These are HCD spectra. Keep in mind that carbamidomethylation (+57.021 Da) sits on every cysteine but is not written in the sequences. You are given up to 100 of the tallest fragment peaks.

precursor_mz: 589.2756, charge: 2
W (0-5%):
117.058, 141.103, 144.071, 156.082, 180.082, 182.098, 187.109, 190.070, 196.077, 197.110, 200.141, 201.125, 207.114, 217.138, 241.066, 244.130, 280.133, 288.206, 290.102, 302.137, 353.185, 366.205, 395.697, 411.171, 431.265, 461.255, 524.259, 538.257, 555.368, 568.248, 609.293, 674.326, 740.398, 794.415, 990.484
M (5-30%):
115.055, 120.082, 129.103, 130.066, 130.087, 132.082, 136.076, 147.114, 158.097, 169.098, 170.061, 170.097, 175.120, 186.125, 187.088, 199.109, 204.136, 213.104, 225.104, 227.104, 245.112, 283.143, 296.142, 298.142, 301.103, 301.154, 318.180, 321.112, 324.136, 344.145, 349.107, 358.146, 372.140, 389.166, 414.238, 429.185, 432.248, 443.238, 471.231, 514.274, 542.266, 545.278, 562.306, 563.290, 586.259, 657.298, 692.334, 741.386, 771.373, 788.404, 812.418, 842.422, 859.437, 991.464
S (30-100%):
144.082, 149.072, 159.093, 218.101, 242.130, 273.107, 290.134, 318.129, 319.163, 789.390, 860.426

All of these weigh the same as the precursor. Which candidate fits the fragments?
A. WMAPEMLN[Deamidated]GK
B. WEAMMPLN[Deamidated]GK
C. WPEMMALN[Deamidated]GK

The answer is WMAPEMLN[Deamidated]GK, option A.

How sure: 99%
Peak identities: y1-H2O at 129.103, y1-NH3 at 130.087, y1 at 147.114, immonium W at 159.093, y2-H2O at 186.125, y2-NH3 at 187.109, y2 at 204.136, int. APE-H2O at 280.133, a2 at 290.134, int. APE at 298.142, y3-H2O at 301.154, y3-NH3 at 302.137, b2 at 318.129, y3 at 319.163, int. PEM at 358.146, b3 at 389.166, y4-H2O at 414.238, int. MAPE at 429.185, y4 at 432.248, int. PEML at 471.231, y5 at 563.290, int. PEMLN[Deamidated] at 586.259, y6-H2O at 674.326, y6 at 692.334, y7-H2O at 771.373, y7 at 789.390, y8 at 860.426, y9 at 991.464